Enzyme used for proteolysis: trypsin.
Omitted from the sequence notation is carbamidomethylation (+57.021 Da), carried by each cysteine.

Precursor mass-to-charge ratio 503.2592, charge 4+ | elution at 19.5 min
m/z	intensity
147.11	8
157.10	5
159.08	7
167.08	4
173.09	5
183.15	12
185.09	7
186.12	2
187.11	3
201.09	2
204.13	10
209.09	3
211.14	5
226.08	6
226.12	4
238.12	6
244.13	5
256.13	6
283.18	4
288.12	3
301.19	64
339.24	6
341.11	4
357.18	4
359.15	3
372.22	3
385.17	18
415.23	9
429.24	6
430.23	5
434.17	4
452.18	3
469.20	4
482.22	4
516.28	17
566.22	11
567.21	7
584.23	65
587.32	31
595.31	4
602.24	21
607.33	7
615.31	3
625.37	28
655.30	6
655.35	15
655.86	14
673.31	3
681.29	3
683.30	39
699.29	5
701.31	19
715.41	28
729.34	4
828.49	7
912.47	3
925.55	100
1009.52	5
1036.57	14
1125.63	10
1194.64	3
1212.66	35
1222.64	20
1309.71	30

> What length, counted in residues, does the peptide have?
Its length is 20 residues.

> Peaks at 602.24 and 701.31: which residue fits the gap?
The separation is 99.07, consistent with valine (V) at residue mass 99.07.

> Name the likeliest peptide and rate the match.
ENDKDVPSAEPLKASGAPGK, probability 99%

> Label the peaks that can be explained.
  147.11 y1
  157.10 internal-PS-CO
  159.08 internal-SA
  167.08 internal-PS-H2O
  173.09 internal-AE-CO
  183.15 internal-PL-CO
  185.09 internal-PS
  186.12 y2-H2O
  187.11 y2-NH3
  201.09 internal-AE
  204.13 y2
  211.14 internal-PL
  226.08 b2-H2O
  226.12 internal-GAP
  238.12 internal-PSA-H2O
  244.13 internal-DK
  256.13 internal-PSA
  283.18 y3-H2O
  288.12 internal-SAE
  301.19 y3
  339.24 internal-PLK
  341.11 b3-H2O
  359.15 internal-DKD
  372.22 y4
  385.17 internal-PSAE
  429.24 y5
  469.20 b4-H2O
  482.22 internal-PSAEP
  516.28 y6
  584.23 b5-H2O
  587.32 y7
  595.31 internal-PSAEPL
  602.24 b5
  673.31 a6
  683.30 b6-H2O
  701.31 b6
  715.41 y8
  828.49 y9
  925.55 y10
  1036.57 y11-H2O
  1125.63 y12
  1194.64 y13-H2O
  1212.66 y13
  1309.71 y14

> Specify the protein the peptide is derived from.
Eukaryotic translation initiation factor 3 subunit A (TIF32, A0A8S8ZVP5), residues 1027 to 1046.

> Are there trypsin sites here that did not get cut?
2 found, after K4 and K13.